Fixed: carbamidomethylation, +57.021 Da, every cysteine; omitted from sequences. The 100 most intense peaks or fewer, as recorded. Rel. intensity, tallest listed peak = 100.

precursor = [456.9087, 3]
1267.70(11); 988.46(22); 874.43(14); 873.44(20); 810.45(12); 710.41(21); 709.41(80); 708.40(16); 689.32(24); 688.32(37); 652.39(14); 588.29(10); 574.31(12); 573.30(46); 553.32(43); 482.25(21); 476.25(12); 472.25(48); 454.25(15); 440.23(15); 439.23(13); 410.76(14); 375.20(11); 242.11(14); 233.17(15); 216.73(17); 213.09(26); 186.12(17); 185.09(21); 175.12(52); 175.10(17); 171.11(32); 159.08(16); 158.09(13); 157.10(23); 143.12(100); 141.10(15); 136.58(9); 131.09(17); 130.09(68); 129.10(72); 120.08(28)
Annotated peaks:
143.12  a2+
158.09  y1-NH3+
171.11  b2+
175.12  y1+
375.20  y3+
440.23  b9-H2O++
472.25  y4+
573.30  y5+
574.31  y5+ 13C
688.32  y6+
689.32  y6+ 13C
873.44  y8+
988.46  y9+
Best candidate: GILPDGKDTPAER, 99%
Bonds covered: 8 of 12 | Measured neutral mass: 1367.704 Da | Order not fixed by the main ion series: G1-I2, L3-P4, G6-K7, A11-E12

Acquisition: The study covers Candida albicans and Proteus mirabilis HI4320. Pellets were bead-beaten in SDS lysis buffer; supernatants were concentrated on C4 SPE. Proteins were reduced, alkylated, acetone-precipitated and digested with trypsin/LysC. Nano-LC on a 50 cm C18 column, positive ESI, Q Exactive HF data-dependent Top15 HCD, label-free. Sample conditions: strain: HI4320; medium: KBM cell culture medium; treatment: none (unconditioned medium); time: 5 h. Digestion was done with trypsin. Run on Q Exactive HF.